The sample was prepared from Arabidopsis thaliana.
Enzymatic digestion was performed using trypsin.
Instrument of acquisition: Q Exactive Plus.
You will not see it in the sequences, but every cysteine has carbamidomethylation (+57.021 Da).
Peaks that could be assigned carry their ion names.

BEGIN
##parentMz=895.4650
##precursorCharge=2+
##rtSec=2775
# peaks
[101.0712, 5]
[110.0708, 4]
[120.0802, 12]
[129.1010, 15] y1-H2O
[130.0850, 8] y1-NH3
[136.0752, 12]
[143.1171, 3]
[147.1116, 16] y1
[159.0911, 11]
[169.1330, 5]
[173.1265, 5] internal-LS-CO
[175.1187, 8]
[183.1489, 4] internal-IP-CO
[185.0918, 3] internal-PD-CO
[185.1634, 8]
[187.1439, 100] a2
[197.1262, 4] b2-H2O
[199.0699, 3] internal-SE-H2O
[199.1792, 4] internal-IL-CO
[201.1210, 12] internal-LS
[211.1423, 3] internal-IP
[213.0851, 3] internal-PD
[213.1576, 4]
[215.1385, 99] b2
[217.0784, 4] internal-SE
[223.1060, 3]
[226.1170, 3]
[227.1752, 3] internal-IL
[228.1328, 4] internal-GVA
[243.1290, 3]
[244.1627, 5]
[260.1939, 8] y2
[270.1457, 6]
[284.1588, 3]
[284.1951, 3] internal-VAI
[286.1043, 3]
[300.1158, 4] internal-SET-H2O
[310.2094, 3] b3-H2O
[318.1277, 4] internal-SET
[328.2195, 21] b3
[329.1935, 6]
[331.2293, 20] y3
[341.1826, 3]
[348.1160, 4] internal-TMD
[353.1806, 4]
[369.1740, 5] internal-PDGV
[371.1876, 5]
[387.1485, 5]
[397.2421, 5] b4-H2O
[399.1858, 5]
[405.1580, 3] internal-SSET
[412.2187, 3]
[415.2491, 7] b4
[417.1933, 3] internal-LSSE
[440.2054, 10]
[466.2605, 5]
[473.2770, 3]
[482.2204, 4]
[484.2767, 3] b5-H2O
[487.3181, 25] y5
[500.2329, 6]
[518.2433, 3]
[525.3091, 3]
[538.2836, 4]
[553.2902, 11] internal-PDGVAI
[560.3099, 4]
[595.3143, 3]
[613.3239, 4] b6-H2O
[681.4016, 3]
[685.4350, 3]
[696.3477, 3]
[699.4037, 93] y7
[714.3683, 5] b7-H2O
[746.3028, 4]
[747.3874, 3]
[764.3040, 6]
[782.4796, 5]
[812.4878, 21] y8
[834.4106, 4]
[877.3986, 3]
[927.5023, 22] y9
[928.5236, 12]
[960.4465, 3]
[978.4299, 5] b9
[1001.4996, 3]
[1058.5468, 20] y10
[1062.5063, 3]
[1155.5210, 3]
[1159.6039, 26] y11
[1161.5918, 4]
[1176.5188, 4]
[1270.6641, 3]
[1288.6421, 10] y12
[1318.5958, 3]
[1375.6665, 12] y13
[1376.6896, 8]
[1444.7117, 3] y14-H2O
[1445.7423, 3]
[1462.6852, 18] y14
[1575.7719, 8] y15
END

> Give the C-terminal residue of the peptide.
Lysine (K).

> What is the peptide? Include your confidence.
TILSSETMDIPDGVAIK (prob. 0.99)

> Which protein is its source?
Large ribosomal subunit protein uL6x (RPL9D, Q9SZX9), residues 3 to 19; the same sequence is also encoded elsewhere (other genes: 2).

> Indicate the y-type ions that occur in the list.
y1, y2, y3, y5, y7, y8, y9, y10, y11, y12, y13, y14 and y15.